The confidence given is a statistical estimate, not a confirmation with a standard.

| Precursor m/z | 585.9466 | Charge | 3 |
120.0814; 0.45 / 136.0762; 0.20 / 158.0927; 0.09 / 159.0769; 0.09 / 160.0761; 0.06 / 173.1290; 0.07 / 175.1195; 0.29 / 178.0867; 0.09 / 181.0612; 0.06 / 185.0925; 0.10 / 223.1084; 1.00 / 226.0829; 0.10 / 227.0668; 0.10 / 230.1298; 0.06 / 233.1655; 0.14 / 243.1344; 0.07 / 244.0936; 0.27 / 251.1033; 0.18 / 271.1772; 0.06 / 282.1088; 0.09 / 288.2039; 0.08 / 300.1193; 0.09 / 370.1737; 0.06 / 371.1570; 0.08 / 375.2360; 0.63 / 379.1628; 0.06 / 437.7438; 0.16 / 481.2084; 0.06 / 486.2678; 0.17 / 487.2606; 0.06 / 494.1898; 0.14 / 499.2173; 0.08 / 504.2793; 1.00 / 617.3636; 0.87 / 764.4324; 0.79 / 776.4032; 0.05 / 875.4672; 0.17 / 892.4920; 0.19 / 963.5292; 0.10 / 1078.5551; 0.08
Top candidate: SYQDPSN[Deamidated]AQFLESIR - 99%
PTMs: deamidation on N7; Precursor mass error: +3.9 ppm; From protein: NSFL1 cofactor p47 (NSFL1C, Q9UNZ2); Species: Homo sapiens; Neutral mass: 1754.818 Da; Order taken from the database: S1-Y2, P5-S6
Peak identities:
120.0814; 0.45 imm(F) / 136.0762; 0.20 imm(Y) / 158.0927; 0.09 y1-NH3 / 159.0769; 0.09 none / 160.0761; 0.06 none / 173.1290; 0.07 none / 175.1195; 0.29 y1 / 178.0867; 0.09 none / 181.0612; 0.06 none / 185.0925; 0.10 PS internal / 223.1084; 1.00 a2 / 226.0829; 0.10 none / 227.0668; 0.10 none / 230.1298; 0.06 none / 233.1655; 0.14 none / 243.1344; 0.07 LE internal / 244.0936; 0.27 QD internal / 251.1033; 0.18 b2 / 271.1772; 0.06 y2-NH3 / 282.1088; 0.09 DPS-H2O internal / 288.2039; 0.08 y2 / 300.1193; 0.09 DPS internal / 370.1737; 0.06 none / 371.1570; 0.08 PSN[Deamidated]A internal / 375.2360; 0.63 y3 / 379.1628; 0.06 b3 / 437.7438; 0.16 y7-H2O²⁺ / 481.2084; 0.06 none / 486.2678; 0.17 y4-H2O / 487.2606; 0.06 none / 494.1898; 0.14 b4 / 499.2173; 0.08 PSN[Deamidated]AQ internal / 504.2793; 1.00 y4 / 617.3636; 0.87 y5 / 764.4324; 0.79 y6 / 776.4032; 0.05 none / 875.4672; 0.17 y7-NH3 / 892.4920; 0.19 y7 / 963.5292; 0.10 y8 / 1078.5551; 0.08 y9

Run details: The sample derives from Homo sapiens. Cleavage enzyme: trypsin. Fragmented using HCD.